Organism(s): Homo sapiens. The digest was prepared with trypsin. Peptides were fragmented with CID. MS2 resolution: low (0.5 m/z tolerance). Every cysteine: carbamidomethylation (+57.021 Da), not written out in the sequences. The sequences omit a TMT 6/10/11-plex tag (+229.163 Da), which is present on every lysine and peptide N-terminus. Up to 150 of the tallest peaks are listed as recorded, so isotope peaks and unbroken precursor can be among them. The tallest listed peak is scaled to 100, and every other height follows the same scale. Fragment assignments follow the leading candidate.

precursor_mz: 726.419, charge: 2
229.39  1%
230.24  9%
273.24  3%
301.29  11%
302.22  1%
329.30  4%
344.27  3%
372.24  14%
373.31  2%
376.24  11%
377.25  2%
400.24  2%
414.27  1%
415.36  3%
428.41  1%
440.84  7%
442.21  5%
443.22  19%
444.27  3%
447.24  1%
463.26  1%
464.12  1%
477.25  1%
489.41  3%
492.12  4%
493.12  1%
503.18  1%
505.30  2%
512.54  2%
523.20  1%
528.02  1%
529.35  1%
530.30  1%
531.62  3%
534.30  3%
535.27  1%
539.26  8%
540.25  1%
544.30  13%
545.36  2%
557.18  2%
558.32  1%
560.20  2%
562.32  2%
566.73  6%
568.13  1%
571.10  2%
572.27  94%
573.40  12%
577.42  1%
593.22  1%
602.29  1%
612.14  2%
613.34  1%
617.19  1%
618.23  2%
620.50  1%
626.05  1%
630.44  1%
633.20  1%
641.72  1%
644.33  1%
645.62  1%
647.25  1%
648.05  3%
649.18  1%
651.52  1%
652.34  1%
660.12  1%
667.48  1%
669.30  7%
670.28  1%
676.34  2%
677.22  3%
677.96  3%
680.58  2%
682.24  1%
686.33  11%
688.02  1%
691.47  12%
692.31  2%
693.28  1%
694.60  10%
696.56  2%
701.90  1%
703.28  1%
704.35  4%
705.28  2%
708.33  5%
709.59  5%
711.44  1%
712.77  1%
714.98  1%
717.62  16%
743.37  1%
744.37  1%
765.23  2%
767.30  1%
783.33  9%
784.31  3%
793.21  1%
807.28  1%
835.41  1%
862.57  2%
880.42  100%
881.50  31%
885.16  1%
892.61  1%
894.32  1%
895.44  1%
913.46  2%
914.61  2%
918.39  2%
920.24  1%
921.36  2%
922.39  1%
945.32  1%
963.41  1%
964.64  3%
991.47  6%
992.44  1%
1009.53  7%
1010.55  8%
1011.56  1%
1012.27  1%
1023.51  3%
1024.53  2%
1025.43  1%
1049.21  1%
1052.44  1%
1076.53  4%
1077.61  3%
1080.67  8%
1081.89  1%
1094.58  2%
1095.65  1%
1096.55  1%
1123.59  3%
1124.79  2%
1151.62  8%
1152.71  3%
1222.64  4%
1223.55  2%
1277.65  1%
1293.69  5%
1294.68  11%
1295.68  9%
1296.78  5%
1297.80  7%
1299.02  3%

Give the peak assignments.
y1 +K (376.24), y2 +Y (539.26), y3 +F (686.33), y4 +P (783.33), y5 +P (880.42), y5^2+ (440.84), y6 +E (1009.53), y7 +A (1080.67), y8 +A (1151.62), b1 +A (301.29), b2 +A (372.24), b3 +A (443.22), b4 +E (572.27), b7 +PPF (913.46), b8 +Y (1076.53), y6-18 (991.47), a1 (273.24), a2 (344.27), a3 (415.36), a4 (544.30), parent-18^2+ (717.62), b2 13C (373.31), y1 13C (377.25), b3 13C (444.27), y2 13C (540.25), b4 13C (573.40), y4 13C (784.31), y5 13C (881.50), b8 13C (1077.61), y8 13C (1152.71)

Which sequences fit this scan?
AAAEPPFYK - 99%

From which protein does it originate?
Insulin receptor substrate 4 (IRS4, O14654), residues 224 to 232.

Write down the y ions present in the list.
y1, y2, y3, y4, y5, y6, y7 and y8.

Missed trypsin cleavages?
No, none.

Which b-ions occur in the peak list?
b1, b2, b3, b4, b7 and b8.